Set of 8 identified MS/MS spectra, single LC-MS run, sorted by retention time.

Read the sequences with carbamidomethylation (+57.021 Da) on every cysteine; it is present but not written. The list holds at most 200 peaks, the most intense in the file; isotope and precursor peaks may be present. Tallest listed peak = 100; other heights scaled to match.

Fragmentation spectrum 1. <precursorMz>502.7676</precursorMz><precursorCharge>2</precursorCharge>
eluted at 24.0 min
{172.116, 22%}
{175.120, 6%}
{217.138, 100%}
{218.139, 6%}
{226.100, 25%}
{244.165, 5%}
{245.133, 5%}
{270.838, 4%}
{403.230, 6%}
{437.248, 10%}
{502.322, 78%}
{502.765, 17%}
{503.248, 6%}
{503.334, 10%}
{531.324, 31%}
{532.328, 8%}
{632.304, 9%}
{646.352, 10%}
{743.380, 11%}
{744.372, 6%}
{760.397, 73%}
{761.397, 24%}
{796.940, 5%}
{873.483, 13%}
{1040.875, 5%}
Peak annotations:
| m/z | ion |
|---|---|
| 217.14 | a(2) |
| 218.14 | a(2) 13C |
| 245.13 | b(2) |
| 437.25 | y(7)^2 |
| 502.77 | parent^2 |
| 531.32 | y(4) |
| 532.33 | y(4) 13C |
| 646.35 | y(5) |
| 743.38 | b(6) |
| 760.40 | y(6) |
| 761.40 | y(6) 13C |
| 873.48 | y(7) |
Peptide: MINDLRDK, 0.99
Modified residues: none; Matched intensity: 62%; Bonds covered: 5 of 7; From protein: Keratin, type I cytoskeletal 19-like (LOC110074850, A0ABM5GRU0)

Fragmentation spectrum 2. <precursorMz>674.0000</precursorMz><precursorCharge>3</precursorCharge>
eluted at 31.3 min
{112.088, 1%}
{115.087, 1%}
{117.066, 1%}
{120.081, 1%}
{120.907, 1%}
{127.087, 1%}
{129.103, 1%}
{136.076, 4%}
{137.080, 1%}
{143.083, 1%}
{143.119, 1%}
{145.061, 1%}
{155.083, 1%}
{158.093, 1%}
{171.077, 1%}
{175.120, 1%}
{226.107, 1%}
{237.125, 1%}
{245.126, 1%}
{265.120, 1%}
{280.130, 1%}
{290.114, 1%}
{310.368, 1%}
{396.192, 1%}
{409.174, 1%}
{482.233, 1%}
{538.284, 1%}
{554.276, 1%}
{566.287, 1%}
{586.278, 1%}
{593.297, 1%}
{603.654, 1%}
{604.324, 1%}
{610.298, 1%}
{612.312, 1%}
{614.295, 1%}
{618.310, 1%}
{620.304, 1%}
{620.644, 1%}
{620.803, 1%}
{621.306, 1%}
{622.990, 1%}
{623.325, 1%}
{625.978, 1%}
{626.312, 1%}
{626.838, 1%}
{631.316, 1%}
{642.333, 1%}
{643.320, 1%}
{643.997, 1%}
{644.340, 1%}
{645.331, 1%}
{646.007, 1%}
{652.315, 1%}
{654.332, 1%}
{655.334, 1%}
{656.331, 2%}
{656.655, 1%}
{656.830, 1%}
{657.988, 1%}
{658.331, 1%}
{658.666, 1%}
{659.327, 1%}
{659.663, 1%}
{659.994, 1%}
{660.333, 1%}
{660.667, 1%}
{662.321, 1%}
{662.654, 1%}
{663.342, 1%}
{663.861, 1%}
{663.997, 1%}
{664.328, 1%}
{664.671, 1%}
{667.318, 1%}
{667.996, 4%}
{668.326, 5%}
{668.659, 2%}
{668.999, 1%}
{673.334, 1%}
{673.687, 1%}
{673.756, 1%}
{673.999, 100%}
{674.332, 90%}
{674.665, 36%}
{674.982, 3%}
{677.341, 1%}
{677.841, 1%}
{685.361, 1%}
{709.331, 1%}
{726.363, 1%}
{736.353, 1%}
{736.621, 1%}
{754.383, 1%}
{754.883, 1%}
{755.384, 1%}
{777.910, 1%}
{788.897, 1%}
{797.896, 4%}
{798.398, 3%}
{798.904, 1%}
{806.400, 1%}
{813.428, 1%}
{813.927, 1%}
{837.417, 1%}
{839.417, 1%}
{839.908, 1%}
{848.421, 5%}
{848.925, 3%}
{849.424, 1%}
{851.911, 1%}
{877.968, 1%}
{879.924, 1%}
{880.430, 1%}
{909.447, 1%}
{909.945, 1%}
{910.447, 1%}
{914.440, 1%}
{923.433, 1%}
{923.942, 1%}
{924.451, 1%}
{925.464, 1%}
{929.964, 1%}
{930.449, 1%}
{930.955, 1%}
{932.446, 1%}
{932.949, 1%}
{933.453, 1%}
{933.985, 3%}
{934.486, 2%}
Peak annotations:
| m/z | ion |
|---|---|
| 112.09 | imm R-NH3 |
| 117.07 | a(2) |
| 120.08 | imm F |
| 136.08 | imm Y |
| 137.08 | imm Y 13C |
| 145.06 | b(2) |
| 158.09 | y(1)-NH3 |
| 175.12 | y(1) |
| 237.13 | int. YT-CO |
| 245.13 | y(2)-NH3 |
| 265.12 | int. YT |
| 280.13 | a(3) |
| 290.11 | b(3)-H2O |
| 409.17 | b(4) |
| 482.23 | y(4) |
| 610.30 | y(5) |
| 625.98 | y(18)^3 |
| 626.31 | y(18)^3 13C |
| 656.33 | y(13)^2 |
| 656.83 | y(13)^2 13C |
| 667.32 | y(6) |
| 668.00 | parent-H2O^3 |
| 668.33 | parent-H2O^3 13C |
| 668.66 | parent-H2O^3 13C2 |
| 669.00 | parent-H2O^3 13C3 |
| 674.00 | parent^3 |
| 674.33 | parent^3 13C |
| 674.67 | parent^3 13C2 |
| 677.34 | b(14)^2 |
| 677.84 | b(14)^2 13C |
| 709.33 | b(7) |
| 754.38 | y(15)-NH3^2 |
| 754.88 | y(15)-NH3^2 13C |
| 755.38 | y(15)-NH3^2 13C2 |
| 797.90 | y(16)-NH3^2 |
| 798.40 | y(16)-NH3^2 13C |
| 798.90 | y(16)-NH3^2 13C2 |
| 806.40 | y(16)^2 |
| 848.42 | y(17)-NH3^2 |
| 848.93 | y(17)-NH3^2 13C |
| 849.42 | y(17)-NH3^2 13C2 |
| 879.92 | b(18)^2 |
| 880.43 | b(18)^2 13C |
| 914.44 | b(19)-H2O^2 |
| 923.43 | b(19)^2 |
| 923.94 | b(19)^2 13C |
| 924.45 | b(19)^2 13C2 |
| 929.96 | y(18)-NH3^2 |
Peptide: GSYTSGRGFGGGIRGQYGSR, 0.90
Modified residues: none; Matched intensity: 86%; Bonds covered: 8 of 19; From protein: Keratin, type II cytoskeletal cochleal-like (LOC110090297, A0A6J0VFV2)

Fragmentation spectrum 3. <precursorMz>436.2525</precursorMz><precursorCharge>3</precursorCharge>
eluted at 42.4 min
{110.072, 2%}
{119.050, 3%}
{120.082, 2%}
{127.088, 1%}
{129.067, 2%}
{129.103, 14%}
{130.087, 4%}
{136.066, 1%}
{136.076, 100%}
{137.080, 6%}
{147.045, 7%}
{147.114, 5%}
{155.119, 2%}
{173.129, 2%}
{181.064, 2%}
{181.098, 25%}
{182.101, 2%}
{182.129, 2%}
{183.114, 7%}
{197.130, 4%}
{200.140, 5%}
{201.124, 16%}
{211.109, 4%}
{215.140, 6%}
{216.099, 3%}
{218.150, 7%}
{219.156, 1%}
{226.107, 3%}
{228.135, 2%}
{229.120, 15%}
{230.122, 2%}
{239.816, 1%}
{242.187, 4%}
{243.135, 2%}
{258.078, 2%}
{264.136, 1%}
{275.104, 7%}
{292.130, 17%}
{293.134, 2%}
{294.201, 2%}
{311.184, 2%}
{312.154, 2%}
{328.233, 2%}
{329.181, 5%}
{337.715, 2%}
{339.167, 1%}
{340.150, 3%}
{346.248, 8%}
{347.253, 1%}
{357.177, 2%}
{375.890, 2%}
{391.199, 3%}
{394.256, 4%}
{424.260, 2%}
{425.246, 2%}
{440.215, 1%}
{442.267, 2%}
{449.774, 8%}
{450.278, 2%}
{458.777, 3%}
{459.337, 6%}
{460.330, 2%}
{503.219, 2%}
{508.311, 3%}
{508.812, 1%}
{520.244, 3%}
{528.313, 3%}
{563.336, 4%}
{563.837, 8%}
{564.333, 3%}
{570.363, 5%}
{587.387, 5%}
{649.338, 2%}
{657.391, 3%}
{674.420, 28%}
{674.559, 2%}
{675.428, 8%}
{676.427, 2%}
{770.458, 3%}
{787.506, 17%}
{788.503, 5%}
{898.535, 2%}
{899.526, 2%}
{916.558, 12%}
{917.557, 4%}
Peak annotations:
| m/z | ion |
|---|---|
| 129.10 | y(1)-H2O |
| 130.09 | y(1)-NH3 |
| 136.08 | imm Y |
| 137.08 | imm Y 13C |
| 147.11 | y(1) |
| 200.14 | y(2)-H2O |
| 201.12 | y(2)-NH3 |
| 211.11 | int. VE-H2O |
| 215.14 | int. EI-CO |
| 216.10 | int. SQ |
| 218.15 | y(2) |
| 219.16 | y(2) 13C |
| 228.14 | int. QV |
| 229.12 | int. VE |
| 230.12 | int. VE 13C |
| 242.19 | int. LK |
| 243.14 | int. EI |
| 264.14 | a(2) |
| 275.10 | b(2)-NH3 |
| 292.13 | b(2) |
| 293.13 | b(2) 13C |
| 294.20 | y(5)^2 |
| 329.18 | int. ISQ |
| 337.72 | y(6)^2 |
| 339.17 | int. QVE-H2O |
| 346.25 | y(3) |
| 347.25 | y(3) 13C |
| 357.18 | int. QVE |
| 391.20 | b(3) |
| 394.26 | y(7)^2 |
| 442.27 | int. ISQL |
| 449.77 | y(8)-H2O^2 |
| 450.28 | y(8)-H2O^2 13C |
| 458.78 | y(8)^2 |
| 459.34 | y(4) |
| 503.22 | b(4)-NH3 |
| 508.31 | y(9)^2 |
| 508.81 | y(9)^2 13C |
| 520.24 | b(4) |
| 563.34 | y(10)-H2O^2 |
| 563.84 | y(10)-NH3^2 |
| 570.36 | y(5)-NH3 |
| 587.39 | y(5) |
| 657.39 | y(6)-NH3 |
| 674.42 | y(6) |
| 675.43 | y(6) 13C |
| 676.43 | y(6) 13C2 |
| 787.51 | y(7) |
| 788.50 | y(7) 13C |
| 898.54 | y(8)-H2O |
| 899.53 | y(8)-NH3 |
| 916.56 | y(8) |
| 917.56 | y(8) 13C |
Peptide: YQVEISQLKAK, 0.99
Modified residues: none; Matched intensity: 80%; Bonds covered: 9 of 10; From protein: Desmoplakin isoform X1 (DSP, A0ABM5GAM5)

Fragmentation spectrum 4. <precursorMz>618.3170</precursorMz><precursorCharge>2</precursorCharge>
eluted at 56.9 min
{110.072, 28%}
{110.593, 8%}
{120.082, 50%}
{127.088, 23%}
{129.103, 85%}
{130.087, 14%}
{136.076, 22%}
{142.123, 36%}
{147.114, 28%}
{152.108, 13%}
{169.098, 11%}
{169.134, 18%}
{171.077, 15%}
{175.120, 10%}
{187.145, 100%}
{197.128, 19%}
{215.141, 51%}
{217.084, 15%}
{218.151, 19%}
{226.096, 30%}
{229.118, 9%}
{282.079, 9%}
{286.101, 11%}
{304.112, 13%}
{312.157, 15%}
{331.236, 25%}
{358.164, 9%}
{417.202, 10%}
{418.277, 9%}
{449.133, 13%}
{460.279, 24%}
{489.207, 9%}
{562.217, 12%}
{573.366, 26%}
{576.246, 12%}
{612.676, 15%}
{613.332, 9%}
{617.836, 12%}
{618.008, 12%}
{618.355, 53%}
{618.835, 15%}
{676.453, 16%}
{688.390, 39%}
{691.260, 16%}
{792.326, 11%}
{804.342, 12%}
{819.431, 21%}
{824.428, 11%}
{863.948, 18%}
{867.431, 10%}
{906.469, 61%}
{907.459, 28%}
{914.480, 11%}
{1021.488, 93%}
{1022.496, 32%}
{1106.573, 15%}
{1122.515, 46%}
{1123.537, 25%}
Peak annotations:
| m/z | ion |
|---|---|
| 129.10 | y(1)-H2O |
| 130.09 | y(1)-NH3 |
| 147.11 | y(1) |
| 187.15 | a(2) |
| 197.13 | b(2)-H2O |
| 215.14 | b(2) |
| 217.08 | int. TD |
| 218.15 | y(2) |
| 229.12 | int. DI |
| 312.16 | b(3)-H2O |
| 331.24 | y(3) |
| 358.16 | int. DIE |
| 417.20 | b(4) |
| 449.13 | int. DSMD |
| 460.28 | y(4) |
| 489.21 | int. MDIE |
| 573.37 | y(5) |
| 688.39 | y(6) |
| 819.43 | y(7) |
| 906.47 | y(8) |
| 1021.49 | y(9) |
| 1022.50 | y(9) 13C |
Peptide: LTDSMDIELAK, 0.99
Modified residues: none; Matched intensity: 52%; Bonds covered: 9 of 10; From protein: Nebulin isoform X1 (NEB, A0ABM5F1Q5)

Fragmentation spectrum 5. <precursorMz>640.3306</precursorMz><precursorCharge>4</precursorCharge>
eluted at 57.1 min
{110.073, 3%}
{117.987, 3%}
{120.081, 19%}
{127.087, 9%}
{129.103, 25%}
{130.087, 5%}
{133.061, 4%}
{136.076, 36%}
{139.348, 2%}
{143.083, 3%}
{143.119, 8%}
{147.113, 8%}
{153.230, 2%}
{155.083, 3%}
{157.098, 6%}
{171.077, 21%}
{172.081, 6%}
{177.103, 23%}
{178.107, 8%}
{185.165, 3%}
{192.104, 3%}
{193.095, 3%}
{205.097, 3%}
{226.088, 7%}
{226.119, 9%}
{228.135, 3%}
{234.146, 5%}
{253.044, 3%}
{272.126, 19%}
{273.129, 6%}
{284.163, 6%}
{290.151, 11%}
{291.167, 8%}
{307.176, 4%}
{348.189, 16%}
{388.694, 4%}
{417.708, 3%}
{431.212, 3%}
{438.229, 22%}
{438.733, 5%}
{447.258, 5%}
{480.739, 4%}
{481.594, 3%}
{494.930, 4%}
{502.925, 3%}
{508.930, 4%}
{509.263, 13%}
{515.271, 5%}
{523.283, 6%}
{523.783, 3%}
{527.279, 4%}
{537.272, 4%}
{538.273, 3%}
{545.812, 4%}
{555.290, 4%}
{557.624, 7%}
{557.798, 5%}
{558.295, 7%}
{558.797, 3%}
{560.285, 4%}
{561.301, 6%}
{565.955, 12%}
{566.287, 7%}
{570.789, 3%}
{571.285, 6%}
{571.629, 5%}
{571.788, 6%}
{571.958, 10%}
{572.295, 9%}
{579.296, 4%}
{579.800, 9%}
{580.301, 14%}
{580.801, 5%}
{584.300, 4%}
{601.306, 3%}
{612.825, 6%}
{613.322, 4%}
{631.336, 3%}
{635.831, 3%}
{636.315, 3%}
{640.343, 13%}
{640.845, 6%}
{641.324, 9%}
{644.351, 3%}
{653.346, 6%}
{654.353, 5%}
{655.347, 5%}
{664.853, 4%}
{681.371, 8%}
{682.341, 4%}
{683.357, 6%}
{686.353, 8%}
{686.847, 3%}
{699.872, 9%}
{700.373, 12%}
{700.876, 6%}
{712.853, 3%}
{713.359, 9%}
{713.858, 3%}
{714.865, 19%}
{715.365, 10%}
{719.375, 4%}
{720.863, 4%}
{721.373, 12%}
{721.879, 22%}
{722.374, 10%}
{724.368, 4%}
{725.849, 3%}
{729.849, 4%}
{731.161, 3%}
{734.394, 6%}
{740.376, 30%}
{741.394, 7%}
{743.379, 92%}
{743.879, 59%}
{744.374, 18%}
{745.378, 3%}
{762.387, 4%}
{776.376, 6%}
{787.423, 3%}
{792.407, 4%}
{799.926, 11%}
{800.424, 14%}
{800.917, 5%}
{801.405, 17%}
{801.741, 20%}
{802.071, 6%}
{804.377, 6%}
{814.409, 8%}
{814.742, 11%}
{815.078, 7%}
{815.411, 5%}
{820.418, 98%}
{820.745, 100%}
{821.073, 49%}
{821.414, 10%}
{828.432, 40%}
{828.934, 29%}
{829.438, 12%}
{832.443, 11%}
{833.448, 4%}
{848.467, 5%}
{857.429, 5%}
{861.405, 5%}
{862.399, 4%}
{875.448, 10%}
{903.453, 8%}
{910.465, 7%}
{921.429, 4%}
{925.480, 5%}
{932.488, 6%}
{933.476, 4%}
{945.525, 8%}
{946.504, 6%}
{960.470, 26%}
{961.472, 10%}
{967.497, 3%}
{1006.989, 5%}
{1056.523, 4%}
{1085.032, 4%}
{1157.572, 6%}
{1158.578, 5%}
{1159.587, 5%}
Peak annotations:
| m/z | ion |
|---|---|
| 120.08 | imm F |
| 129.10 | a(2) |
| 130.09 | y(1)-NH3 |
| 136.08 | imm Y |
| 147.11 | y(1) |
| 157.10 | b(2) |
| 177.10 | int. GF-CO |
| 178.11 | int. GF-CO 13C |
| 205.10 | int. GF |
| 228.14 | int. GLG |
| 234.15 | y(2) |
| 291.17 | y(3) |
| 348.19 | y(4) |
| 447.26 | y(5) |
| 480.74 | b(12)^2 |
| 537.27 | b(13)^2 |
| 555.29 | b(7) |
| 561.30 | y(6) |
| 584.30 | y(11)^2 |
| 601.31 | y(26)^4 |
| 612.83 | y(12)^2 |
| 613.32 | y(12)^2 13C |
| 635.83 | parent-H2O^4 |
| 683.36 | b(9) |
| 686.35 | y(13)^2 |
| 714.87 | y(14)^2 |
| 715.37 | y(14)^2 13C |
| 724.37 | y(7) |
| 740.38 | b(10) |
| 743.38 | y(15)^2 |
| 743.88 | y(15)^2 13C |
| 744.37 | y(15)^2 13C2 |
| 799.93 | y(16)^2 |
| 800.42 | y(16)^2 13C |
| 801.41 | y(26)^3 |
| 801.74 | y(26)^3 13C |
| 802.07 | y(26)^3 13C2 |
| 820.42 | y(27)^3 |
| 820.75 | y(27)^3 13C |
| 821.07 | y(27)^3 13C2 |
| 821.41 | y(27)^3 13C3 |
| 828.43 | y(17)^2 |
| 828.93 | y(17)^2 13C |
| 829.44 | y(17)^2 13C2 |
| 875.45 | a(11) |
| 903.45 | b(11) |
| 960.47 | b(12) |
| 961.47 | b(12) 13C |
| 1056.52 | b(23)^2 |
Peptide: VGGGRAGAGGYGLGGFGSRSLYNVGGSK, 0.99
Modified residues: none; Matched intensity: 57%; Bonds covered: 19 of 27; From protein: Keratin, type II cytoskeletal 6A-like (LOC110090296, A0A6J0VBD4)

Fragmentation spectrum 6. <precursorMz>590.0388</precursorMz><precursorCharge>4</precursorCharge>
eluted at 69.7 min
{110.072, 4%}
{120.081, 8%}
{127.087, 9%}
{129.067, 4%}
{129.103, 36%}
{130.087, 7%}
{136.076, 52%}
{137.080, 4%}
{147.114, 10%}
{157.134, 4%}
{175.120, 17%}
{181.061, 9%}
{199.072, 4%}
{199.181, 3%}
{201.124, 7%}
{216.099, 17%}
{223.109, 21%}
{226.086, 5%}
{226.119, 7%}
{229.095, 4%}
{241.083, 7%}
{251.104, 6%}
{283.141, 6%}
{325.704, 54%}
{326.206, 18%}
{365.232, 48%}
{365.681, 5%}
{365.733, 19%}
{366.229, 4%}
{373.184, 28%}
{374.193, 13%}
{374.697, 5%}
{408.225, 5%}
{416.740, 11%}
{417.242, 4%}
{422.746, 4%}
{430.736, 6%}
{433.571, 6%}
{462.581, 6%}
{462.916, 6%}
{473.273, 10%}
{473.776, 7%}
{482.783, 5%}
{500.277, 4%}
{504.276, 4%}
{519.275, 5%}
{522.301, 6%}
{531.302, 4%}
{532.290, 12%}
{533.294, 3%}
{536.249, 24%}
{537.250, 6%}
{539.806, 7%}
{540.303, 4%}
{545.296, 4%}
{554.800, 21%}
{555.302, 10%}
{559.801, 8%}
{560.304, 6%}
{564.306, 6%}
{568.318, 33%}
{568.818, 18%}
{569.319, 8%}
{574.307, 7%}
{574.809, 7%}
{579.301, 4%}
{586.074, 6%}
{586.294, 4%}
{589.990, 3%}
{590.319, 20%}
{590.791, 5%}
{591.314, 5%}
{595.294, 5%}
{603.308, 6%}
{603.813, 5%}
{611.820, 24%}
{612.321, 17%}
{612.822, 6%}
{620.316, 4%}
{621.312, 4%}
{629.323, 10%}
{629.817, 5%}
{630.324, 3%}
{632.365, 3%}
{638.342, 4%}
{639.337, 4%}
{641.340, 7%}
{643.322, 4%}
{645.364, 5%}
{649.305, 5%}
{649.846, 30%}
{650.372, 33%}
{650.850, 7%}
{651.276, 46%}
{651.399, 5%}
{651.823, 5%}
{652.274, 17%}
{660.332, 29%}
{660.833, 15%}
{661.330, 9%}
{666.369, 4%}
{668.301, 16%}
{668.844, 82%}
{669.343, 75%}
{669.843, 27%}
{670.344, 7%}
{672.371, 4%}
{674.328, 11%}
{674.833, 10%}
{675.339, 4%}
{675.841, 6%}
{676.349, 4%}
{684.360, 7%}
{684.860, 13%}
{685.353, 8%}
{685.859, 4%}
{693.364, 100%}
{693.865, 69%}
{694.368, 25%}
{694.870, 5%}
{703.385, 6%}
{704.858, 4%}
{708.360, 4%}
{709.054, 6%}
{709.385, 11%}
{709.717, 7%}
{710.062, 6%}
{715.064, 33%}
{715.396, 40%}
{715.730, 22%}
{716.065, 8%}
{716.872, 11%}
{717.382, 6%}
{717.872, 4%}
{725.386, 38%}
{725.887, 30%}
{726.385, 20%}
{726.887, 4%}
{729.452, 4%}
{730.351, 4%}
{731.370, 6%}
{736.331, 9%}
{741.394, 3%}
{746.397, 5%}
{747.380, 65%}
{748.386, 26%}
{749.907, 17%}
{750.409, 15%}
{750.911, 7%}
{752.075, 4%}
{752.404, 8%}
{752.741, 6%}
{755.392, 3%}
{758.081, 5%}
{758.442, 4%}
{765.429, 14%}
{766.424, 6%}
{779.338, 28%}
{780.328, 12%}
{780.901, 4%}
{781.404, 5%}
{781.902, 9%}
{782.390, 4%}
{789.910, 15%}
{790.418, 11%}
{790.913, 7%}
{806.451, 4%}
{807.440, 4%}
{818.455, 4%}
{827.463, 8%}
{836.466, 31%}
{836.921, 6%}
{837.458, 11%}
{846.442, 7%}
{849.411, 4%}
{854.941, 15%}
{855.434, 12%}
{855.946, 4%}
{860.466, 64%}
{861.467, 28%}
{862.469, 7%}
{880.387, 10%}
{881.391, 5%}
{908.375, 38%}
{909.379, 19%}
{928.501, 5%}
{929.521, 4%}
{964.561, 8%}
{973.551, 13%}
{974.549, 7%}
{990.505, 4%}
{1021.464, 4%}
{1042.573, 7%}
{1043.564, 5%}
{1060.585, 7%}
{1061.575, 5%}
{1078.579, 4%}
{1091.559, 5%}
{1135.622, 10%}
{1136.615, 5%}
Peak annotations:
| m/z | ion |
|---|---|
| 136.08 | imm Y |
| 137.08 | imm Y 13C |
| 175.12 | y(1) |
| 365.23 | y(5)^2 |
| 365.73 | y(5)^2 13C |
| 373.18 | b(3) |
| 422.75 | y(6)^2 |
| 473.27 | y(7)^2 |
| 473.78 | y(7)^2 13C |
| 536.25 | b(4) |
| 537.25 | b(4) 13C |
| 554.80 | y(8)^2 |
| 555.30 | y(8)^2 13C |
| 603.31 | y(9)-NH3^2 |
| 603.81 | y(9)-NH3^2 13C |
| 611.82 | y(9)^2 |
| 612.32 | y(9)^2 13C |
| 612.82 | y(9)^2 13C2 |
| 651.28 | b(5) |
| 652.27 | b(5) 13C |
| 660.33 | y(10)-NH3^2 |
| 660.83 | y(10)-NH3^2 13C |
| 661.33 | y(10)-NH3^2 13C2 |
| 668.84 | y(10)^2 |
| 669.34 | y(10)^2 13C |
| 669.84 | y(10)^2 13C2 |
| 670.34 | y(10)^2 13C3 |
| 716.87 | y(11)-NH3^2 |
| 725.39 | y(11)^2 |
| 725.89 | y(11)^2 13C |
| 726.39 | y(11)^2 13C2 |
| 726.89 | y(11)^2 13C3 |
| 729.45 | y(5) |
| 779.34 | b(6) |
| 780.90 | y(12)-H2O^2 |
| 781.40 | y(12)-H2O^2 13C |
| 781.90 | y(12)-H2O^2 13C2 |
| 789.91 | y(12)^2 |
| 790.42 | y(12)^2 13C |
| 790.91 | y(12)^2 13C2 |
| 827.46 | y(6)-NH3 |
| 880.39 | a(7) |
| 881.39 | a(7) 13C |
| 908.38 | b(7) |
| 909.38 | b(7) 13C |
| 928.50 | y(7)-NH3 |
| 1021.46 | b(8) |
| 1091.56 | y(8)-NH3 |
Peptide: RTDYDQELNNYTDLRVWR, 0.99
Modified residues: none; Matched intensity: 36%; Bonds covered: 12 of 17; From protein: Nebulin isoform X1 (NEB, A0ABM5F1Q5)

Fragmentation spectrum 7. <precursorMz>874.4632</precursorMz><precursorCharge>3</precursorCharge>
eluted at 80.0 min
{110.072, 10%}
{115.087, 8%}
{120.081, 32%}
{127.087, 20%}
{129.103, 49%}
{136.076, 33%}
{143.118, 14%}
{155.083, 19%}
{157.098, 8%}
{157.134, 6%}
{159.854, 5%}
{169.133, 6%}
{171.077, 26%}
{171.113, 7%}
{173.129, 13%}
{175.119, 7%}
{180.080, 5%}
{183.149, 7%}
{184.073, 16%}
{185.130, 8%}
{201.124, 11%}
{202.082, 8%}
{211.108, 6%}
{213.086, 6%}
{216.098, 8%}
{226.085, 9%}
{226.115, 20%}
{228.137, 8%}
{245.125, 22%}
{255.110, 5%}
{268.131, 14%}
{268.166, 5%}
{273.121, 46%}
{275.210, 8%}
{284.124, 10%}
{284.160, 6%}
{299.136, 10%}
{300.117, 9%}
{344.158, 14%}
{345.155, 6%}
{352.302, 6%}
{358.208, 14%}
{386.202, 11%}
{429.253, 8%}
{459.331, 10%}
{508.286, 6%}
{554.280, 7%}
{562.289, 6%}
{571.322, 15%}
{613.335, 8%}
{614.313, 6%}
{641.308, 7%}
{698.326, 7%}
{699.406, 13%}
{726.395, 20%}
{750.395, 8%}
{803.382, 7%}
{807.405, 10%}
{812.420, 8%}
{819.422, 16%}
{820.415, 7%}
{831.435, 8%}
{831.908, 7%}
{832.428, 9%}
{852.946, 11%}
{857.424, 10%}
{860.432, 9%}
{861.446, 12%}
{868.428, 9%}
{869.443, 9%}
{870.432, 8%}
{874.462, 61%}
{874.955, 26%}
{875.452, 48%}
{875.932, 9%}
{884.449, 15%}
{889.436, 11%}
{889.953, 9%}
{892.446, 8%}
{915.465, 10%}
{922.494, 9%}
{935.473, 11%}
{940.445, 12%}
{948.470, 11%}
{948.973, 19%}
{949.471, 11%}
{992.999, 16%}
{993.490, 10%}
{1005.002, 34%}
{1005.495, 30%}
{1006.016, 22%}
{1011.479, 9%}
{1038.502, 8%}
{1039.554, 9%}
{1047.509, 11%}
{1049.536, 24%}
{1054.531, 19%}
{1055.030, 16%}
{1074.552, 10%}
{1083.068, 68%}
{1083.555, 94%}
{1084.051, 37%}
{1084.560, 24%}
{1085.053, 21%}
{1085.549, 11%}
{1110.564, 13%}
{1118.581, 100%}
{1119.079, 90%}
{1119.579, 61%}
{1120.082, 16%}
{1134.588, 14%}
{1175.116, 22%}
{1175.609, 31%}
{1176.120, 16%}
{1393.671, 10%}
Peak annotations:
| m/z | ion |
|---|---|
| 120.08 | imm F |
| 129.10 | y(1)-H2O |
| 184.07 | b(3)-H2O |
| 202.08 | b(3) |
| 216.10 | int. SGA |
| 228.14 | int. AGV |
| 245.13 | a(4) |
| 255.11 | b(4)-H2O |
| 273.12 | b(4) |
| 275.21 | y(2) |
| 358.21 | a(5) |
| 386.20 | b(5) |
| 459.33 | y(4) |
| 613.34 | b(8) |
| 750.40 | b(16)^2 |
| 819.42 | y(14)^2 |
| 948.47 | y(16)^2 |
| 948.97 | y(16)^2 13C |
| 949.47 | y(16)^2 13C2 |
| 1005.00 | y(17)^2 |
| 1005.50 | y(17)^2 13C |
| 1054.53 | y(18)^2 |
| 1055.03 | y(18)^2 13C |
| 1074.55 | y(19)-NH3^2 |
| 1083.07 | y(19)^2 |
| 1118.58 | y(20)^2 |
| 1119.08 | y(20)^2 13C |
| 1119.58 | y(20)^2 13C2 |
| 1120.08 | y(20)^2 13C3 |
| 1175.12 | y(21)^2 |
| 1175.61 | y(21)^2 13C |
| 1176.12 | y(21)^2 13C2 |
Peptide: GSGAIAGVLEESSGQRWSFQDALKK, 0.90
Modified residues: none; Matched intensity: 43%; Bonds covered: 11 of 24; From protein: Plectin isoform X1 (PLEC, A0A6J0ULI9)

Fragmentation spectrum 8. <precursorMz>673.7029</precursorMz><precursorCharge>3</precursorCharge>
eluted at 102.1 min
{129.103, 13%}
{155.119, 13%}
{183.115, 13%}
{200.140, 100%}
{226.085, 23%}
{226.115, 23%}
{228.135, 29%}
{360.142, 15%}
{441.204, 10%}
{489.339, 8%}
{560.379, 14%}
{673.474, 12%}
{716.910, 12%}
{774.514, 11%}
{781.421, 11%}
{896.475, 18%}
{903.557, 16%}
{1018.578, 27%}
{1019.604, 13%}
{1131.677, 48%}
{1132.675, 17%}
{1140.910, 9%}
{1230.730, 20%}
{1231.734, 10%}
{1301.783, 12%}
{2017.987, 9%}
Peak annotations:
| m/z | ion |
|---|---|
| 129.10 | y(1)-H2O |
| 200.14 | a(2) |
| 228.14 | b(2) |
| 360.14 | int. TEE |
| 441.20 | b(4)-NH3 |
| 489.34 | y(4) |
| 560.38 | y(5) |
| 716.91 | y(13)^2 |
| 774.51 | y(7) |
| 781.42 | y(14)^2 |
| 896.48 | y(16)^2 |
| 903.56 | y(8) |
| 1018.58 | y(9) |
| 1131.68 | y(10) |
| 1132.68 | y(10) 13C |
| 1230.73 | y(11) |
| 1231.73 | y(11) 13C |
| 1301.78 | y(12) |
Peptide: NLTEEMAVLDETIAKLTK, 0.90
Modified residues: none; Matched intensity: 77%; Bonds covered: 11 of 17

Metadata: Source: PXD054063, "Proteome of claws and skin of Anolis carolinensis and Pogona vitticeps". Species listed for the study: Anolis carolinensis and Pogona vitticeps. The sample: material: back skin. The protease here was trypsin. Acquisition: HCD on Orbitrap Exploris 480.